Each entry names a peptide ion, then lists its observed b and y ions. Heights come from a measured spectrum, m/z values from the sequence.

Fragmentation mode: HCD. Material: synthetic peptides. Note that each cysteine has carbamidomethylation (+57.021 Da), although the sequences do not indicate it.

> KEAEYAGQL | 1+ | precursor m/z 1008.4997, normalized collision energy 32
[
m/z 258.1448 (35.0) <b2>
m/z 317.1819 (12.0) <y3>
m/z 329.1819 (28.0) <b3>
m/z 388.2191 (13.0) <y4>
m/z 458.2245 (40.0) <b4>
m/z 551.2824 (25.0) <y5>
m/z 621.2878 (80.0) <b5>
m/z 692.3250 (100.0) <b6>
m/z 749.3464 (49.0) <b7>
m/z 877.4050 (80.0) <b8>
]

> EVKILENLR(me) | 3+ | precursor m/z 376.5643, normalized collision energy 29
[
m/z 189.1346 (56.0) <y1>
m/z 302.2187 (44.0) <y2>
m/z 357.2133 (1.0) <b3>
m/z 416.2616 (100.0) <y3>
m/z 450.2873 (7.0) <y7^2>
m/z 470.2973 (6.0) <b4>
m/z 545.3042 (57.0) <y4>
m/z 583.3813 (1.0) <b5>
m/z 658.3882 (16.0) <y5>
m/z 771.4723 (10.0) <y6>
]

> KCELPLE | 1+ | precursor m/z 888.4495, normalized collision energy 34
[
m/z 148.0604 (3.0) <y1>
m/z 261.1445 (16.0) <y2>
m/z 289.1329 (36.0) <b2>
m/z 358.1973 (86.0) <y3>
m/z 418.1755 (31.0) <b3>
m/z 471.2813 (22.0) <y4>
m/z 531.2595 (100.0) <b4>
m/z 600.3239 (13.0) <y5>
m/z 628.3123 (13.0) <b5>
m/z 741.3964 (14.0) <b6>
]

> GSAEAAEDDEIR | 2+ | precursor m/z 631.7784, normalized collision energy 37
[
m/z 145.0608 (8.0) <b2>
m/z 175.1190 (23.0) <y1>
m/z 216.0979 (11.0) <b3>
m/z 288.2030 (31.0) <y2>
m/z 345.1405 (8.0) <b4>
m/z 416.1776 (4.0) <b5>
m/z 417.2456 (24.0) <y3>
m/z 532.2725 (34.0) <y4>
m/z 647.2995 (35.0) <y5>
m/z 776.3421 (49.0) <y6>
m/z 847.3792 (91.0) <y7>
m/z 918.4163 (100.0) <y8>
m/z 1047.4589 (24.0) <y9>
m/z 1118.4960 (7.0) <y10>
]

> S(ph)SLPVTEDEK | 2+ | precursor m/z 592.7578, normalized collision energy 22
[
m/z 255.0377 (3.0) <b2>
m/z 276.1554 (3.0) <y2>
m/z 368.1217 (32.0) <b3>
m/z 391.1823 (1.0) <y3>
m/z 409.2005 (22.0) <y7^2>
m/z 465.7426 (4.0) <y8^2>
m/z 520.2249 (3.0) <y4>
m/z 564.2429 (1.0) <b5>
m/z 621.2726 (6.0) <y5>
m/z 720.3410 (2.0) <y6>
m/z 817.3938 (100.0) <y7>
m/z 930.4778 (2.0) <y8>
]

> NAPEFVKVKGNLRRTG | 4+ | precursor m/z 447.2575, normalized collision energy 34
[
m/z 186.0873 (22.0) <b2>
m/z 333.1881 (3.0) <y3>
m/z 334.2052 (1.0) <y9^3>
m/z 376.9035 (8.0) <y10^3>
m/z 387.2225 (18.0) <y7^2>
m/z 409.9263 (9.0) <y11^3>
m/z 451.2700 (34.0) <y8^2>
m/z 458.9491 (31.0) <y12^3>
m/z 489.2892 (1.0) <y4>
m/z 500.8042 (59.0) <y9^2>
m/z 501.9633 (31.0) <y13^3>
m/z 534.3143 (95.0) <y14^3>
m/z 537.3143 (1.0) <b14^3>
m/z 557.9933 (4.0) <y15^3>
m/z 564.8516 (89.0) <y10^2>
m/z 614.3859 (59.0) <y11^2>
m/z 687.9200 (100.0) <y12^2>
m/z 752.4413 (62.0) <y13^2>
m/z 773.4377 (2.0) <y7>
m/z 800.9677 (3.0) <y14^2>
m/z 901.5327 (1.0) <y8>
m/z 1000.6010 (1.0) <y9>
]

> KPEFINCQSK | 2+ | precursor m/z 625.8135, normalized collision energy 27
[
m/z 147.1128 (11.0) <y1>
m/z 226.1550 (37.0) <b2>
m/z 234.1448 (21.0) <y2>
m/z 355.1976 (11.0) <b3>
m/z 362.2034 (4.0) <y3>
m/z 365.2001 (2.0) <b6^2>
m/z 445.2155 (3.0) <b7^2>
m/z 502.2660 (7.0) <b4>
m/z 509.2448 (2.0) <b8^2>
m/z 522.2341 (9.0) <y4>
m/z 552.7607 (7.0) <b9^2>
m/z 561.7661 (100.0) <y9^2>
m/z 615.3501 (15.0) <b5>
m/z 636.2770 (29.0) <y5>
m/z 729.3930 (7.0) <b6>
m/z 749.3610 (19.0) <y6>
m/z 889.4236 (7.0) <b7>
m/z 896.4294 (34.0) <y7>
m/z 1017.4822 (14.0) <b8>
m/z 1025.4720 (48.0) <y8>
m/z 1104.5143 (13.0) <b9>
m/z 1122.5248 (93.0) <y9>
]

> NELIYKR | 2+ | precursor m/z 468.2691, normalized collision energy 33
[
m/z 175.1190 (96.0) <y1>
m/z 244.0928 (55.0) <b2>
m/z 303.2139 (12.0) <y2>
m/z 346.7263 (11.0) <y5^2>
m/z 357.1768 (24.0) <b3>
m/z 411.2476 (8.0) <y6^2>
m/z 466.2773 (65.0) <y3>
m/z 470.2609 (7.0) <b4>
m/z 579.3613 (99.0) <y4>
m/z 692.4454 (100.0) <y5>
m/z 821.4880 (15.0) <y6>
]

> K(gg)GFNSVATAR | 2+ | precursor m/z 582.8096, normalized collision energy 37
[
m/z 175.1190 (20.0) <y1>
m/z 246.1561 (9.0) <y2>
m/z 300.1666 (10.0) <b2>
m/z 347.2037 (12.0) <y3>
m/z 418.2408 (34.0) <y4>
m/z 447.2350 (15.0) <b3>
m/z 517.3093 (22.0) <y5>
m/z 561.2780 (3.0) <b4>
m/z 604.3413 (47.0) <y6>
m/z 718.3842 (57.0) <y7>
m/z 747.3784 (2.0) <b6>
m/z 865.4526 (59.0) <y8>
m/z 922.4741 (100.0) <y9>
]

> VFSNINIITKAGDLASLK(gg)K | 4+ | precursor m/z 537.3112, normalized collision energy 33
[
m/z 147.1128 (17.0) <y1>
m/z 247.1441 (42.0) <b2>
m/z 295.1870 (12.0) <y4^2>
m/z 334.1761 (5.0) <b3>
m/z 389.2507 (51.0) <y2>
m/z 448.2191 (21.0) <b4>
m/z 502.3347 (29.0) <y3>
m/z 561.3031 (21.0) <b5>
m/z 572.8379 (34.0) <y10^2>
m/z 589.3668 (100.0) <y4>
m/z 623.3617 (50.0) <y11^2>
m/z 660.4039 (45.0) <y5>
m/z 675.3461 (22.0) <b6>
m/z 679.9037 (72.0) <y12^2>
m/z 736.4457 (34.0) <y13^2>
m/z 773.4880 (18.0) <y6>
m/z 788.4301 (13.0) <b7>
m/z 793.4672 (58.0) <y14^2>
m/z 850.0093 (19.0) <y15^2>
m/z 888.5149 (12.0) <y7>
m/z 945.5364 (38.0) <y8>
m/z 1016.5735 (38.0) <y9>
m/z 1144.6685 (9.0) <y10>
m/z 1245.7162 (13.0) <y11>
m/z 1358.8002 (7.0) <y12>
m/z 1373.7423 (6.0) <b13>
]

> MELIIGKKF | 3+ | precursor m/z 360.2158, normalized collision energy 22
[
m/z 166.0863 (10.0) <y1>
m/z 240.1525 (3.0) <y4^2>
m/z 261.0904 (18.0) <b2>
m/z 294.1812 (9.0) <y2>
m/z 296.6945 (7.0) <y5^2>
m/z 353.2365 (14.0) <y6^2>
m/z 374.1744 (14.0) <b3>
m/z 409.7786 (46.0) <y7^2>
m/z 422.2762 (3.0) <y3>
m/z 474.2999 (100.0) <y8^2>
m/z 479.2976 (47.0) <y4>
m/z 487.2585 (8.0) <b4>
m/z 592.3817 (46.0) <y5>
m/z 705.4658 (18.0) <y6>
]